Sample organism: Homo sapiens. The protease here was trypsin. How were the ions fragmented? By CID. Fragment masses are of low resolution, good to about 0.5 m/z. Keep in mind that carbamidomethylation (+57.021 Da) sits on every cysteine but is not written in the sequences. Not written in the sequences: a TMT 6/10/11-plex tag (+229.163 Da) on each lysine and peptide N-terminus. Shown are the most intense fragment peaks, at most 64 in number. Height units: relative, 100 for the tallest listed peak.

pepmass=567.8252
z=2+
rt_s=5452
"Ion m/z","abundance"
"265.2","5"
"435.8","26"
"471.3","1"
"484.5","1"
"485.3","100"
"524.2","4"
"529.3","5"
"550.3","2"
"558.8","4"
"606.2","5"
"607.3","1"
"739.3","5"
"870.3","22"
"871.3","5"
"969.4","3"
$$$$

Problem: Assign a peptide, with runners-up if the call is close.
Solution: EGLPLMVF
Estimated confidence: secure

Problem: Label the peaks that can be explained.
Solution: 265.2: y2; 435.8: b6++; 529.3: b3; 558.8: p-H2O++; 606.2: y5; 607.3: y5 13C; 739.3: b5; 870.3: b6; 871.3: b6 13C; 969.4: b7

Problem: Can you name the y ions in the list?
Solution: y2 and y5.

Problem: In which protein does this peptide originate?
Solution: Acetyl-CoA carboxylase 1 (ACACA, Q13085), residues 2036 to 2043.